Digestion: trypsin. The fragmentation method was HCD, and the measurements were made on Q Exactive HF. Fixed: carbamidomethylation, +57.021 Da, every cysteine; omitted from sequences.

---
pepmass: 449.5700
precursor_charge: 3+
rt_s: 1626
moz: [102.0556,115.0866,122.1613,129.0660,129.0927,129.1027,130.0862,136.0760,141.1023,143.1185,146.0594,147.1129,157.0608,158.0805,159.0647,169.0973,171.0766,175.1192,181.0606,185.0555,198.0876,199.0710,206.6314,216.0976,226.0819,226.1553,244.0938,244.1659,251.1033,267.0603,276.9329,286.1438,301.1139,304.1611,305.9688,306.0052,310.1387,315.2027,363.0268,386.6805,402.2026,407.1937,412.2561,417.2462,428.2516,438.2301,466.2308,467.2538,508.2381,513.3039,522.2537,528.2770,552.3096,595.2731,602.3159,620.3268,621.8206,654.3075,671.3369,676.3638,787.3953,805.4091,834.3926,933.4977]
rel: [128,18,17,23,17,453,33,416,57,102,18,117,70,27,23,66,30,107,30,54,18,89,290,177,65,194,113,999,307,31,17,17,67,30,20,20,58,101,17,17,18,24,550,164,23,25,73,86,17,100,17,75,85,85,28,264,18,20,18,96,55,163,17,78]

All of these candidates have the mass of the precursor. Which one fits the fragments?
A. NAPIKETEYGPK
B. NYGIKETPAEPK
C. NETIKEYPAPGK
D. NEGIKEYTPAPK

NEGIKEYTPAPK, option D.

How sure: confident
Fragment annotation: y2 = 244.1659 | y4 = 412.2561 | y1-H2O = 129.1027 | Imm-Y = 136.0760 | y4^2+ = 206.6314 | y2-H2O = 226.1553 | a2 = 216.0976 | y7 = 805.4091 | Imm-E = 102.0556 | y1 = 147.1129 | b2 = 244.0938 | y3 = 315.2027 | y5 = 513.3039 | y6 = 676.3638 | y8^2+ = 467.2538 | y10^2+ = 552.3096 | y8 = 933.4977 | b3 = 301.1139 | PA internal = 169.0973 | b2-H2O = 226.0819 | PA-CO internal = 141.1023 | y7-H2O = 787.3953 | y1-NH3 = 130.0862 | EGIK internal = 428.2516 | b6-NH3 = 654.3075 | b6 = 671.3369 | b9-NH3^2+ = 508.2381 | KEYT internal = 522.2537 | b7 = 834.3926